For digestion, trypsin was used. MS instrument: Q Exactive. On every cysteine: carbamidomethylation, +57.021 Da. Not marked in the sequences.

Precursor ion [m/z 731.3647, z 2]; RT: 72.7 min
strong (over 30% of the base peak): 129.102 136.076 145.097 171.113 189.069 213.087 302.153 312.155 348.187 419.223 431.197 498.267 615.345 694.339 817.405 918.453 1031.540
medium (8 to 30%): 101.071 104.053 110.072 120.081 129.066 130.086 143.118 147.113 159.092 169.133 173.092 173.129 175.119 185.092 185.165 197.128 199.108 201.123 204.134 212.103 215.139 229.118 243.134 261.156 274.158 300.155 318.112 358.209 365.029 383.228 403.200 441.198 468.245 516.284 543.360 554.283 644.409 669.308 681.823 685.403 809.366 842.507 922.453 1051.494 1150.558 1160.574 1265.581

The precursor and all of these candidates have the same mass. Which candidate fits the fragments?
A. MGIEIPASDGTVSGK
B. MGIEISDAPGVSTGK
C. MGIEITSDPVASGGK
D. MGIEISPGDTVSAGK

Final answer: C, MGIEITSDPVASGGK.

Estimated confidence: very strong
Explained peaks: 104.053 = Imm-M | 129.102 = y1-18 | 130.086 = y1-17 | 147.113 = y1 | 189.069 = b2 | 204.134 = y2 | 261.156 = y3 | 274.158 = a3 | 300.155 = internal GIE | 302.153 = b3 | 312.155 = internal DPV | 348.187 = y4 | 403.200 = a4 | 419.223 = y5 | 431.197 = b4 | 615.345 = y7 | 817.405 = y9 | 918.453 = y10 | 1031.540 = y11 | 1160.574 = y12